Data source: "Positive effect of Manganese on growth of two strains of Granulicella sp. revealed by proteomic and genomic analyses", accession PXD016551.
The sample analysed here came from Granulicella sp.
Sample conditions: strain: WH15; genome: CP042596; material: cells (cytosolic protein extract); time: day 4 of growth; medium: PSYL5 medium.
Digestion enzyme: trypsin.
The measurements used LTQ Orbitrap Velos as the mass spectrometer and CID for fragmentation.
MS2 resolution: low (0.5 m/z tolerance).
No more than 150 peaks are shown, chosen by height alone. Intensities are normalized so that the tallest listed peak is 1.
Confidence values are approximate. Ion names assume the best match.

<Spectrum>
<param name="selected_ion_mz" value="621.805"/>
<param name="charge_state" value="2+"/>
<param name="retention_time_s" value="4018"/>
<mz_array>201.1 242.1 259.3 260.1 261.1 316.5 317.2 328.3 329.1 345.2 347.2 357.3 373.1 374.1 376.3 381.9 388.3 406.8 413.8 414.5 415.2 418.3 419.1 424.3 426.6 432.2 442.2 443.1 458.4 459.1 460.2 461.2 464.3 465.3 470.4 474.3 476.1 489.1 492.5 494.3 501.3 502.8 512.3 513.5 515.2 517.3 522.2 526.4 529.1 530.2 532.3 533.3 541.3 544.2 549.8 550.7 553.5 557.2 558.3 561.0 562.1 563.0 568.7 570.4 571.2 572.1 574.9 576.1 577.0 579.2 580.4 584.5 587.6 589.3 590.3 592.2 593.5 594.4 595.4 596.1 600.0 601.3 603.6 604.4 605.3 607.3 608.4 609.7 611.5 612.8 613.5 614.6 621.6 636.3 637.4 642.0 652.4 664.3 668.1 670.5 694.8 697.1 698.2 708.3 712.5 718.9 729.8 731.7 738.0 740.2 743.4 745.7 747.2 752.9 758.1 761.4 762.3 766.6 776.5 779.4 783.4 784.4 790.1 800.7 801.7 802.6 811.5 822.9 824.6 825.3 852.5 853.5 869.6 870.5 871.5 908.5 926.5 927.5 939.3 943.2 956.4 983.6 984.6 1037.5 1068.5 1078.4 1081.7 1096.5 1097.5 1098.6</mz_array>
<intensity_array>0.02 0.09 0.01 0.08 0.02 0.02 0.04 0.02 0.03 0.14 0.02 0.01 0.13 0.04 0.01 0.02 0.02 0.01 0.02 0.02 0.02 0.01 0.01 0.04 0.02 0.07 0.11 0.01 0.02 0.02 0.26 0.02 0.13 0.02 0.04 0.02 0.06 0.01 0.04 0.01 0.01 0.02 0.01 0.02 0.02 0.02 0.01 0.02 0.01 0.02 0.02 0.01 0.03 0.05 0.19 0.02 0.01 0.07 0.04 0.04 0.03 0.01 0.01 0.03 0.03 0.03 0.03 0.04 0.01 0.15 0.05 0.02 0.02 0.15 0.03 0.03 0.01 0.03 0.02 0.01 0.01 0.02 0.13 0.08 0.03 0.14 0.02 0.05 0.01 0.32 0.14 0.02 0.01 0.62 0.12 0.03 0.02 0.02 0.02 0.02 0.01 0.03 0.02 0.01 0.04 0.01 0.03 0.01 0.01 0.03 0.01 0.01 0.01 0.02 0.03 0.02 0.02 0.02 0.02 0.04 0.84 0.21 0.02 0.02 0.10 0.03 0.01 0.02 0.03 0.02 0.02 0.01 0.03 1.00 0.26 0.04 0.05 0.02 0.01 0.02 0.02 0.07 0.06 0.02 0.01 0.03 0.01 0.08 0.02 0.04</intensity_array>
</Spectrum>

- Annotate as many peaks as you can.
  - y3 +GLK, 317.2
- y4 +F, 464.3
- y5 +D, 579.2
- y6 +G, 636.3
- y7 +F, 783.4
- y8 +S, 870.5
- y10 +DL, 1098.6
- y10++, 549.8
- b3 +GSD, 260.1
- b4 +L, 373.1
- b5 +S, 460.2
- b6 +F, 607.3
- b8 +GD, 779.4
- b9 +F, 926.5
- b11 +GL, 1096.5
- b3-H2O, 242.1
- b5-H2O, 442.2
- b6-H2O, 589.3
- b9-H2O, 908.5
- b11-H2O, 1078.4
- a4, 345.2
- a5, 432.2
- prec-H2O++, 612.8
- b4 iso1, 374.1
- b5-H2O iso1, 443.1
- b5 iso1, 461.2
- y4 iso1, 465.3
- y5 iso1, 580.4
- b6-H2O iso1, 590.3
- b6 iso1, 608.4
- y6 iso1, 637.4
- y7 iso1, 784.4
- y8 iso1, 871.5
- b9 iso1, 927.5
- b11 iso1, 1097.5

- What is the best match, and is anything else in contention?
  GSDLSFGDFGLK
Chance of being right: 99%